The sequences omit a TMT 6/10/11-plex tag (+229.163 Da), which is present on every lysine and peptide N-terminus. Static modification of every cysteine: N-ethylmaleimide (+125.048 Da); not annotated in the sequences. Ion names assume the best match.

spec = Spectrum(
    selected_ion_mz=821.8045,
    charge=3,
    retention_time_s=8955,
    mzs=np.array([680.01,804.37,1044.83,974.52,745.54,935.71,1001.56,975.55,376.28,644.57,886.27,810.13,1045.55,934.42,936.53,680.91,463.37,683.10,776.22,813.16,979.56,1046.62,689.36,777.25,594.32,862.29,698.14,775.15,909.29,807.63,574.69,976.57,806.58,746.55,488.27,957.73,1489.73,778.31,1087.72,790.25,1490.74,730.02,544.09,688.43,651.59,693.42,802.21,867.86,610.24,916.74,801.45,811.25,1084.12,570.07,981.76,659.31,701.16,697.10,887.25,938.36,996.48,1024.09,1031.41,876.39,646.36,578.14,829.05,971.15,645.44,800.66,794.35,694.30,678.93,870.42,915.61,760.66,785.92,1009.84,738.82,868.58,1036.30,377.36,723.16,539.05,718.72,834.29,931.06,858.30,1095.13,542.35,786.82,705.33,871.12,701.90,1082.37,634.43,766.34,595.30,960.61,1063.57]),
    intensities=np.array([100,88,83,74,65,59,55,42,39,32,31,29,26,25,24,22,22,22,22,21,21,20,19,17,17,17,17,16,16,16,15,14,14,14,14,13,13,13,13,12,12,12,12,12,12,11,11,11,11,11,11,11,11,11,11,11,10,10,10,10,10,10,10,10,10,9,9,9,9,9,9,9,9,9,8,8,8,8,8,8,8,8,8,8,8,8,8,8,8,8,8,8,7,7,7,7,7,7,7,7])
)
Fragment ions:
376.28  y1 +K
463.37  y2 +S
594.32  y3 +M
693.42  y4 +V
806.58  y5 +L
974.52  y7 +PA
1087.72  y8 +L
1036.30  y18++
1489.73  b12
745.54  b12++
886.27  b15++ +PAL
935.71  b16++ +V
1044.83  b18++ +MS
644.57  b10-H2O++
680.01  b11-H2O++
377.36  y1 M+1
595.30  y3 M+1
975.55  y7 M+1
1490.74  b12 M+1
Call: YAICSALAASALPALVMSK (confident, 99%)
Mods: only the fixed ones
Molecular formula: C106[13C]8H189N23[15N]2O30S2
Calculated mass: 2462.3683 Da
Cleavages seen: 8 of 18
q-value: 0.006
Protein: Large ribosomal subunit protein uL4 (Rpl4, Q9D8E6)
Species: Mus musculus
Stretches of unproven order: A2-A11, P13-A14

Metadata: The specimen is from Mus musculus. The peptides result from digestion with trypsin. Fragmentation by CID; spectra measured on LTQ Orbitrap Velos. MS2 resolution: low (0.5 m/z tolerance).